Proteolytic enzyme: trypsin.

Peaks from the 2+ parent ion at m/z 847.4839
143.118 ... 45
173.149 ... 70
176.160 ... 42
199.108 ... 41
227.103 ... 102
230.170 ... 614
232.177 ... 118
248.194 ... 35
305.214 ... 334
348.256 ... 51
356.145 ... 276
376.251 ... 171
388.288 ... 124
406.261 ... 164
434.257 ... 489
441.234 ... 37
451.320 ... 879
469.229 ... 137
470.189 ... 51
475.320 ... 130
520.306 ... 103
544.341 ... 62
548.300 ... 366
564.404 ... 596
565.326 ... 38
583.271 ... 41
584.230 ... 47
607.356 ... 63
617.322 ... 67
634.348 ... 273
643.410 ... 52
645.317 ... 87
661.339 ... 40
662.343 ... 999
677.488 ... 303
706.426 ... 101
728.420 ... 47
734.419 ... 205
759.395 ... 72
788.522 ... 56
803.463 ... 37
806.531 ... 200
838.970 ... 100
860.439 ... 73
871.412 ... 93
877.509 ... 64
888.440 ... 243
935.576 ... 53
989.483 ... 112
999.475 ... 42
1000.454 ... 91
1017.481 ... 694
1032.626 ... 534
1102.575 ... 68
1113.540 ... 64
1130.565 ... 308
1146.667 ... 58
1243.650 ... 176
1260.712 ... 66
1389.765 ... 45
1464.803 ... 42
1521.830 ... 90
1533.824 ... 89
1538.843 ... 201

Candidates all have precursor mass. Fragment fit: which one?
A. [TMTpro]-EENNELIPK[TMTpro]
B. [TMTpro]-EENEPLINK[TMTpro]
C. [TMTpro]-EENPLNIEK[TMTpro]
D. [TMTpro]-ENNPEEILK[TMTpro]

Answer: D
Totals of matched b and y ions: 4 for A, 4 for B, 4 for C and 16 for D.

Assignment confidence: confident, 99%
Peak labels: 451.320 y1; 564.404 y2; 677.488 y3; 806.531 y4; 935.576 y5; 1032.626 y6; 1146.667 y7; 1260.712 y8; 434.257 b1; 548.300 b2; 662.343 b3; 759.395 b4; 888.440 b5; 1017.481 b6; 1130.565 b7; 1243.650 b8; 788.522 y4-18; 565.326 y7-17(2+); 645.317 b3-17; 871.412 b5-17; 999.475 b6-18; 1000.454 b6-17; 1113.540 b7-17; 406.261 a1; 520.306 a2; 634.348 a3; 860.439 a5; 989.483 a6; 1102.575 a7; 838.970 precursor-17(2+); 199.108 internal PE-28; 227.103 internal PE; 356.145 internal PEE; 469.229 internal PEEI; 470.189 internal NPEE; 305.214 whole tag